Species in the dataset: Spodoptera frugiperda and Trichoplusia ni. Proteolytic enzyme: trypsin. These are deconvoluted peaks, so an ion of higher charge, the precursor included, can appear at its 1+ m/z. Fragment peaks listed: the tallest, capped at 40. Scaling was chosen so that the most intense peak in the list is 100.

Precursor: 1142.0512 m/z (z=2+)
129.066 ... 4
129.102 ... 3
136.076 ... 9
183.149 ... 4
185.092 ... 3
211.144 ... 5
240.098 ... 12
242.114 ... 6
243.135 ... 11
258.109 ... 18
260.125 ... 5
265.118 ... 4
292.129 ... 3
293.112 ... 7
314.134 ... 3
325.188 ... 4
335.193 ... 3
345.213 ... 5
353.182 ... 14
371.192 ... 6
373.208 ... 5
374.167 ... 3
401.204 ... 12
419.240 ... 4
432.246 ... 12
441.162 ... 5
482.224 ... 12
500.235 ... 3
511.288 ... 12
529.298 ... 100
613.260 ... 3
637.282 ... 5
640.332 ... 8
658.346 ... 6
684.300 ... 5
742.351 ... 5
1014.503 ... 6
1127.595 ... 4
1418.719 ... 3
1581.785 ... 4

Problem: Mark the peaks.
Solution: {"y1-H2O": 129.102, "Y immonium": 136.076, "int. PS": 185.092, "b2-H2O": 240.098, "int. LE": 243.135, "b2": 258.109, "int. YQ": 292.129, "y3": 335.193, "b3-H2O": 353.182, "b3": 371.192, "y4": 432.246, "b4-H2O": 482.224, "b4": 500.235, "y5-H2O": 511.288, "y5": 529.298, "b5-H2O": 613.260, "y6-H2O": 640.332, "y6": 658.346, "b6-H2O": 684.300, "y9": 1014.503, "y10": 1127.595, "y12": 1418.719, "y13": 1581.785}

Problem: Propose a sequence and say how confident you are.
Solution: EQLEMAYYQLNEIEPPSTK (0.99)

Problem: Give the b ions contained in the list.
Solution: b2, b3 and b4.

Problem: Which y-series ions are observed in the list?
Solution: y3, y4, y5, y6, y9, y10, y12 and y13.